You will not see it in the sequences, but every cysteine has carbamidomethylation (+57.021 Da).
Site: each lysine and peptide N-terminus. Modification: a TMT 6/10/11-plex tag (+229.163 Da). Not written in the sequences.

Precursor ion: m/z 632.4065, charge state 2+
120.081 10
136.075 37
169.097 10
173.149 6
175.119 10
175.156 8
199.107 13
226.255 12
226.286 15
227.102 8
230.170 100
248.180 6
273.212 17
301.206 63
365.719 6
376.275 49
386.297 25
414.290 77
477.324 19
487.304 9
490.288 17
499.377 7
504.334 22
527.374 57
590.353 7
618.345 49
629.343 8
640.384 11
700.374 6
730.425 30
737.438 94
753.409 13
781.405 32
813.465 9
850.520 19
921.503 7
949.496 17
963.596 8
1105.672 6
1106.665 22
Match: AILPYTK (high, 99%)
Mods: only the fixed ones | Theoretical neutral mass: 1262.8004 Da | Precursor mass error: -1.5 ppm | Matched intensity: 62% | Cleavages seen: 6 of 6 | Protein's organism: Homo sapiens | Neutral mass: 1262.798 Da
Fragment matches: {"136.075": "immonium Y", "230.170": "tag ion", "273.212": "a1+", "301.206": "b1+", "376.275": "y1+", "386.297": "a2+", "414.290": "b2+", "477.324": "y2+", "499.377": "a3+", "527.374": "b3+", "640.384": "y3+", "737.438": "y4+", "850.520": "y5+", "963.596": "y6+"}

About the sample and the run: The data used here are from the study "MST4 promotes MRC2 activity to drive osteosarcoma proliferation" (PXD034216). Species sampled: Homo sapiens. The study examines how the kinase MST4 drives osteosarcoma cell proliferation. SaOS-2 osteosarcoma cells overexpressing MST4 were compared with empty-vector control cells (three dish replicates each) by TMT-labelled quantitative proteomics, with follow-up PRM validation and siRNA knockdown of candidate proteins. Recorded for this sample: strain: SaOS-2; material: osteosarcoma cells; tmt mix: MST4 overexpression and empty vector control, three replicates each. The sample was digested using trypsin. MS/MS on Orbitrap Fusion, fragmentation by HCD.